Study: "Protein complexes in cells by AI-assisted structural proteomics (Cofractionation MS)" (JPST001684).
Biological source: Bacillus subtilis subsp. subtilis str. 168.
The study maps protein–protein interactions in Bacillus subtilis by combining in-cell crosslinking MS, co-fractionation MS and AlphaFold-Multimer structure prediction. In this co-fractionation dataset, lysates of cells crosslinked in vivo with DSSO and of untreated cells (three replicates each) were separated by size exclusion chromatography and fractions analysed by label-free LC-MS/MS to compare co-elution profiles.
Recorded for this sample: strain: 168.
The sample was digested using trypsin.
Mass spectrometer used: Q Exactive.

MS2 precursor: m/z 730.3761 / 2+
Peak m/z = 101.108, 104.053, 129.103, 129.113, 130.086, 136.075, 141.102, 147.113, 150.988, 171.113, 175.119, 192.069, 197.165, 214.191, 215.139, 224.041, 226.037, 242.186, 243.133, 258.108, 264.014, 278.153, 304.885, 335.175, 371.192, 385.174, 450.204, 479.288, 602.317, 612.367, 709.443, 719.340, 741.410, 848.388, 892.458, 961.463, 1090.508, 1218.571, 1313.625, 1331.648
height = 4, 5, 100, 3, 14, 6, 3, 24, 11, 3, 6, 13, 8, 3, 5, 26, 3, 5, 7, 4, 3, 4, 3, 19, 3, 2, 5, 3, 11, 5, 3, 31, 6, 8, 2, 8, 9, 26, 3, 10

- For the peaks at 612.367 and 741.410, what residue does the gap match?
  Difference 129.043, in line with glutamate (E) (residue mass 129.043).

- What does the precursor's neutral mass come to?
  1458.738 Da, found by subtracting 1.00728 from the m/z and multiplying the difference by 2.

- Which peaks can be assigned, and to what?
  147.11 is y1 +K, 278.15 is y2 +M, 335.18 is y3 +G, 450.20 is y4 +D, 719.34 is y7 +PTA, 848.39 is y8 +E, 961.46 is y9 +I, 1090.51 is y10 +E, 1218.57 is y12 +GA, 1331.65 is y13 +L, 242.19 is b2 +KL, 612.37 is b6, 741.41 is b7 +E, 1313.63 is b13, 129.10 is y1-H2O, 130.09 is y1-NH3, 101.11 is a1, 214.19 is a2, 171.11 is LG internal, 215.14 is EI-CO internal, 243.13 is EI internal, 258.11 is GAE internal, 371.19 is LGAE internal, 385.17 is PTAD internal, 104.05 is M immonium

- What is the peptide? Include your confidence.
  KLGAEIEPTADGMK (prob. 99%)

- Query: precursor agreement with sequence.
  The theoretical value, m/z 730.3767, yields a relative error of -0.8 ppm.

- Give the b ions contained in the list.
  b2, b6, b7 and b13.

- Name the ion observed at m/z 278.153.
  m/z 278.153 is labelled y2, which refers to the last 2 residues (MK), charge 1+.

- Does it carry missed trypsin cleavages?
  1; cleavage was missed after K1.